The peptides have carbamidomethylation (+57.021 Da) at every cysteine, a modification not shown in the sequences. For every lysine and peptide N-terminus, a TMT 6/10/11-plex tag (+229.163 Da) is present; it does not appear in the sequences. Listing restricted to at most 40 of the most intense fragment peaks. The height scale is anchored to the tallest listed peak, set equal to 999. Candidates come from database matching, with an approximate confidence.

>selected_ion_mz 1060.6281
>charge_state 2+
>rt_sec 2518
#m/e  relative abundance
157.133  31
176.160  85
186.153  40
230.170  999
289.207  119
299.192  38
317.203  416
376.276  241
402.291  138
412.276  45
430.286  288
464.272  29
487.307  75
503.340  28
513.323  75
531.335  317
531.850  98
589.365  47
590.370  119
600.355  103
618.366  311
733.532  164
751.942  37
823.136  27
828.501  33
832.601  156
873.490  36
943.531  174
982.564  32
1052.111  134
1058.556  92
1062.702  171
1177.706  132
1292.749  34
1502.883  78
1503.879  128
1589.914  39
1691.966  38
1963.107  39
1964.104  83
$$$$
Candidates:
  SLTSPLDDTEVKK (confidence 0.99)
Modified residues: only the fixed ones
Chemical formula: C85[13C]12H165N18[15N]3O30
Monoisotopic mass: 2119.2345 Da
Error: +3.4 ppm
Intensity explained: 85%
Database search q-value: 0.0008
Protein: Vesicle-associated membrane protein-associated protein B (Vapb, Q9QY76)
Location: 156-168
Residues the ladder does not order: P5-L6, T9-E10
Matched peaks:
230.170	cleaved tag
289.207	a1
317.203	b1
376.276	y1
402.291	a2
412.276	b2-H2O
430.286	b2
503.340	a3
513.323	b3-H2O
531.335	b3
589.365	y6^2+
590.370	a4
600.355	b4-H2O
618.366	b4
733.532	y2
751.942	y9^2+
828.501	b6
832.601	y3
943.531	b7
1052.111	p-NH3^2+
1058.556	b8
1062.702	y5
1292.749	y7
1502.883	y9
1503.879	y9 M+1
1589.914	y10

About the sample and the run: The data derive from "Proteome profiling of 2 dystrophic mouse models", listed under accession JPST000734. Material from Mus musculus was analysed. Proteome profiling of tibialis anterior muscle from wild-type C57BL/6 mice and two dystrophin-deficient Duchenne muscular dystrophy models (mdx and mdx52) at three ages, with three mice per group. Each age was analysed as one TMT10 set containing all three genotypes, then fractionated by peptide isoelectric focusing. Sample details: strain: C57BL/6 background; material: tibialis anterior muscle; health: mixed: healthy and Duchenne muscular dystrophy models; time: 16 weeks of age; multiplexed genotypes: wild type, mdx, mdx52 (3 mice each); fraction: IEF fraction 59. enzyme=trypsin. These are HCD spectra acquired on Q Exactive.